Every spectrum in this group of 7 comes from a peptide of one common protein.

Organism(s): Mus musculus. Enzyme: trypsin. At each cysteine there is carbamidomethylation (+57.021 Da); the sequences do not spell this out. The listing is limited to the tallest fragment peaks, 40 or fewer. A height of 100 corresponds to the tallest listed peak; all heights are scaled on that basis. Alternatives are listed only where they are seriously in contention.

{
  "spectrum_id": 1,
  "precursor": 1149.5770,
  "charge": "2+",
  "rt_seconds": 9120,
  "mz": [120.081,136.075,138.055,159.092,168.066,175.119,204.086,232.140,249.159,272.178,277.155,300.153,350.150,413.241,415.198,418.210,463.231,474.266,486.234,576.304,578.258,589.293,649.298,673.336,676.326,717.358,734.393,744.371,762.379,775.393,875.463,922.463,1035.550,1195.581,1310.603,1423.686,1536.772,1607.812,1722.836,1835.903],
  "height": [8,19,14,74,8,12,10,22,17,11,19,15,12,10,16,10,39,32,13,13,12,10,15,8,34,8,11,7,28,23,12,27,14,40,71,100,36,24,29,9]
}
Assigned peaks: y12 at 1423.686, immonium W at 159.092, y11 at 1310.603, y10 at 1195.581, b3 at 463.231, y13 at 1536.772, y6 at 676.326, y4 at 474.266, y15 at 1722.836, b6 at 762.379, y8 at 922.463, y14 at 1607.812, y7 at 775.393, y2 at 232.140, immonium Y at 136.075, b2 at 277.155, a2 at 249.159, int(WLD) at 415.198, int(LDA) at 300.153, y9 at 1035.550, int(WLDA) at 486.234, int(YW) at 350.150, y1 at 175.119, b7 at 875.463, int(YWLD) at 578.258, y5 at 589.293, int(LDAI) at 413.241, y16 at 1835.903, b5-H2O at 673.336, immonium F at 120.081, b6-H2O at 744.371
Likeliest peptide: LYWLDAILDCLFVSDLEGR
Match confidence: very strong, 99%

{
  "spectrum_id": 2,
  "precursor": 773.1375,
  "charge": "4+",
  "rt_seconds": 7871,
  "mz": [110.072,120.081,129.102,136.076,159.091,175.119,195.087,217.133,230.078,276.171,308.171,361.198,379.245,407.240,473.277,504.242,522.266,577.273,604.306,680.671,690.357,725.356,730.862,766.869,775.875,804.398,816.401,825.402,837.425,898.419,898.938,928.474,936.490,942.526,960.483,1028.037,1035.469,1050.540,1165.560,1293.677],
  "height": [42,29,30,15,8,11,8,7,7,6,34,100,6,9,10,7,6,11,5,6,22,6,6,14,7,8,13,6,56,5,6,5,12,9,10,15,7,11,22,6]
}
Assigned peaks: y2 at 361.198, y6 at 837.425, immonium H at 110.072, b3 at 308.171, immonium F at 120.081, y5 at 690.357, y9 at 1165.560, y17++ at 1028.037, b14-H2O++ at 766.869, b15-H2O++ at 816.401, y7 at 936.490, y8 at 1050.540, y4 at 577.273, y1 at 175.119, b4 at 407.240, immonium W at 159.091, int(GH) at 195.087, b14++ at 775.875, int(DN) at 230.078, b9 at 1035.469, b15++ at 825.402, b13++ at 725.356, int(FK) at 276.171, b5 at 522.266, b16++ at 898.938, a4 at 379.245, b18+++ at 680.671
Likeliest peptide: LGHVDQM[Oxidation]THPFGLTVFKDNVFLTDWR
Match confidence: very strong, 99%

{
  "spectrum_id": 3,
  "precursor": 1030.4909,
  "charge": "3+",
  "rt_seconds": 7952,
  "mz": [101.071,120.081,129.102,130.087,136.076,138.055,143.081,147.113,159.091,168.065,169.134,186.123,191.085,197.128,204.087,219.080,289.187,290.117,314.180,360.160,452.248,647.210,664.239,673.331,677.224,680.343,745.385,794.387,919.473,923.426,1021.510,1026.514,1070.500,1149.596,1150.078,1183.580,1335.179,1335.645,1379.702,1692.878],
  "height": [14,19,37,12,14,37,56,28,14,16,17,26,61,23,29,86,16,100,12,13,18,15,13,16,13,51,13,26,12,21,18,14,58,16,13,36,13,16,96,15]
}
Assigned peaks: b3 at 290.117, y12 at 1379.702, b2 at 219.080, a2 at 191.085, y9 at 1070.500, int(AA) at 143.081, y6 at 680.343, y1-H2O at 129.102, y10 at 1183.580, y1 at 147.113, int(GK) at 186.123, y7 at 794.387, int(PV) at 197.128, y8 at 923.426, immonium F at 120.081, y4 at 452.248, int(PV-CO) at 169.134, y20++ at 1149.596, y3 at 289.187, b6-NH3 at 647.210, y15 at 1692.878, immonium Q at 101.071, y18++ at 1026.514, immonium Y at 136.076, b6 at 664.239, int(VME) at 360.160, y13-H2O++ at 745.385, int(GKQ) at 314.180, y1-NH3 at 130.087
Likeliest peptide: SMAMNEQFVMEVGKQPVIFENPMYAAK
Match confidence: very strong, 99%

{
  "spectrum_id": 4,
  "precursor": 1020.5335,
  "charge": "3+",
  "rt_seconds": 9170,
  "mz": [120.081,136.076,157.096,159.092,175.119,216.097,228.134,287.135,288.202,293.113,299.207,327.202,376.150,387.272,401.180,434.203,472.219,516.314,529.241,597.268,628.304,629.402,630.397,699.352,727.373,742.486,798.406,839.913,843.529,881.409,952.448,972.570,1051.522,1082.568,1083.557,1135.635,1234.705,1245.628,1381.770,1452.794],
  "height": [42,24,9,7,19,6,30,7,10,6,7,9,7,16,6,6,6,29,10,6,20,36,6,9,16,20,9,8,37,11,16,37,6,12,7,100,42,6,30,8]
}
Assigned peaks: y9 at 1135.635, y10 at 1234.705, immonium F at 120.081, y8 at 972.570, y7 at 843.529, y5 at 629.402, y11 at 1381.770, b3 at 228.134, y4 at 516.314, immonium Y at 136.076, b6 at 628.304, y6 at 742.486, y1 at 175.119, b7 at 727.373, y3 at 387.272, b10-NH3 at 952.448, b11 at 1082.568, y2 at 288.202, b8 at 798.406, b2 at 157.096, b4 at 327.202, y12 at 1452.794, a4 at 299.207, int(TNA) at 287.135, immonium W at 159.092, b12 at 1245.628, int(YE) at 293.113, int(TN) at 216.097, int(FTNA) at 434.203, int(AVDW) at 472.219, int(VDW) at 401.180
Likeliest peptide: GVAVDWVAGNLYFTNAFVYETLIEVIR
Match confidence: very strong, 99%

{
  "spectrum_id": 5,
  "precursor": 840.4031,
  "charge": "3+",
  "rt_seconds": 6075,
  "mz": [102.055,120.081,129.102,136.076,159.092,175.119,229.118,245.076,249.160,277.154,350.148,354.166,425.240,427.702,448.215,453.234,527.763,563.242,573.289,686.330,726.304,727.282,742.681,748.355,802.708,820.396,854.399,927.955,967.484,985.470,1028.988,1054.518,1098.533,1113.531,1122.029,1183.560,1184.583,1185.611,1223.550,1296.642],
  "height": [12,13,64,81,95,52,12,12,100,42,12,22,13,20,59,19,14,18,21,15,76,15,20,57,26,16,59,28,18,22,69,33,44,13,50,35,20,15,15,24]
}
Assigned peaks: a2 at 249.160, immonium W at 159.092, immonium Y at 136.076, y6 at 726.304, y18++ at 1028.988, y7 at 854.399, y4 at 448.215, y19+++ at 748.355, y1 at 175.119, y19++ at 1122.029, b2 at 277.154, y10 at 1183.560, y9 at 1054.518, y16++ at 927.955, y20+++ at 802.708, y11 at 1296.642, y17++ at 985.470, y7++ at 427.702, y5 at 563.242, y8 at 967.484, y14++ at 820.396, b10 at 1223.550, y18+++ at 686.330, y9++ at 527.763, immonium E at 102.055, int(ED) at 245.076, int(YW) at 350.148
Likeliest peptide: IYWSDSKEDVIESIKYDGTDR
Match confidence: very strong, 99%

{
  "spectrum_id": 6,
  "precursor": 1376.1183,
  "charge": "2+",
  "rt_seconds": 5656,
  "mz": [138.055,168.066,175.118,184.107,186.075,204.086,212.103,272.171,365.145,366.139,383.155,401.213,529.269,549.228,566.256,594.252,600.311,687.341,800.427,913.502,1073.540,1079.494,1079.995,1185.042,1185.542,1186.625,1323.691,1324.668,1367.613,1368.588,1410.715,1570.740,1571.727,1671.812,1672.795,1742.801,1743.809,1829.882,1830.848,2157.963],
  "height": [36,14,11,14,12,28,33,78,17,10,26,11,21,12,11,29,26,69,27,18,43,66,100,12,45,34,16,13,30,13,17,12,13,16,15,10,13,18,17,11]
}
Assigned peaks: y19++ iso1 at 1079.995, y2 at 272.171, y6 at 687.341, y19++ at 1079.494, y9 at 1073.540, y10 at 1186.625, int(PN) at 212.103, precursor-NH3++ at 1367.613, b6 at 594.252, y7 at 800.427, b4 at 383.155, y5 at 600.311, y4 at 529.269, y16 at 1829.882, y8 at 913.502, b4-H2O at 365.145, y12 at 1410.715, y11 at 1323.691, y14 at 1671.812, int(PN-CO) at 184.107, y21++ at 1185.042, y13 at 1570.740, y1 at 175.118, y3 at 401.213, y19 at 2157.963, a6 at 566.256
Likeliest peptide: [Gln->pyro-Glu]-QPSSPNPCASATCSHLCLLSAQEPR
Match confidence: very strong, 99%

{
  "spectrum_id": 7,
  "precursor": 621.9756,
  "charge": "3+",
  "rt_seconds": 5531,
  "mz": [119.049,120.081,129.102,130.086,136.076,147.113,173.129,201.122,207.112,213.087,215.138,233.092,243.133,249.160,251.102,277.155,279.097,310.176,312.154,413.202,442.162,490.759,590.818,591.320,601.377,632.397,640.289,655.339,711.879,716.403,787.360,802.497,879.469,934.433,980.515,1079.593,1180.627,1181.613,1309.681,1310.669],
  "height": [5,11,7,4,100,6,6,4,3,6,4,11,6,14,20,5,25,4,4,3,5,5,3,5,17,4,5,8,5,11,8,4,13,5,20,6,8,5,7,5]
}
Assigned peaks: immonium Y at 136.076, b2 at 279.097, a2 at 251.102, y8 at 980.515, y5 at 601.377, int(YI-CO) at 249.160, y7 at 879.469, y6 at 716.403, y11++ at 655.339, y10 at 1180.627, y1-H2O at 129.102, y11 at 1309.681, int(IE) at 243.133, y1 at 147.113, y9 at 1079.593, int(TV-CO) at 173.129, int(YI) at 277.155, b3 at 442.162, y12++ at 711.879, y8++ at 490.759, y1-NH3 at 130.086, int(IE-CO) at 215.138, int(TV) at 201.122, y10++ at 590.818
Likeliest peptide: YDYIETVTYDGIQRK
Match confidence: very strong, 99%

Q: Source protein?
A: Low-density lipoprotein receptor-related protein 2 (Lrp2, A2ARV4).